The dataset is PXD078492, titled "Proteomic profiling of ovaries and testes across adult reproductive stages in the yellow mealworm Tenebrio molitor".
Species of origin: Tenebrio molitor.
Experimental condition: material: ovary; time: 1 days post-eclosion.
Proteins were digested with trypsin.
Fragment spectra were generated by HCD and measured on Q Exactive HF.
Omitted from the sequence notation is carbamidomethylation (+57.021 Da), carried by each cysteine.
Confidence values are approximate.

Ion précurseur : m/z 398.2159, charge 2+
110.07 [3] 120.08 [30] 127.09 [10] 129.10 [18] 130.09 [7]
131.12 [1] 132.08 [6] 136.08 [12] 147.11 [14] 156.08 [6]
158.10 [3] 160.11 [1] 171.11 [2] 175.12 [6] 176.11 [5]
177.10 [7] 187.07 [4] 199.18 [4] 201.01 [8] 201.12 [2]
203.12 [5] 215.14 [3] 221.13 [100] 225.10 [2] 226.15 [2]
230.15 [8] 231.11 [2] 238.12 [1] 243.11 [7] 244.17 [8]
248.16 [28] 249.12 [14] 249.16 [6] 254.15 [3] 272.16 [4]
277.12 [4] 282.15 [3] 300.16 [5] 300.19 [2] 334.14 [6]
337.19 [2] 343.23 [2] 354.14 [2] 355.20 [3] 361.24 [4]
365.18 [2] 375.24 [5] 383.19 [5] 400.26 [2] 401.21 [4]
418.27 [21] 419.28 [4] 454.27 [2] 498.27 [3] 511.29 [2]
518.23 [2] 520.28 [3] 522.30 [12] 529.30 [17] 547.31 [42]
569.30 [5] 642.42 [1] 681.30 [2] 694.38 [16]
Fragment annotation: 147.11 (y1); 248.16 (y2); 361.24 (y3); 418.27 (y4); 547.31 (y5); 694.38 (y6); 249.12 (b2); 129.10 (y1-H2O); 130.09 (y1-NH3); 230.15 (y2-H2O); 343.23 (y3-H2O); 400.26 (y4-H2O); 201.12 (y4-NH3 2+); 529.30 (y5-H2O); 231.11 (b2-H2O); 221.13 (a2); 171.11 (int. GL); 187.07 (int. EG); 215.14 (int. LT); 254.15 (int. GLT-H2O); 272.16 (int. GLT); 277.12 (int. FE); 282.15 (int. EGL-H2O); 300.16 (int. EGL); 334.14 (int. FEG); 401.21 (int. EGLT); 120.08 (imm(F))
Sequences that fit:
- TFEGLTK: near certain, 99%
Modifications: none | Molecular formula: C36H58N8O12 | Theoretical neutral mass: 794.4174 Da | Precursor mass error: -0.2 ppm | Neutral mass: 794.417 Da | Stretches of unproven order: none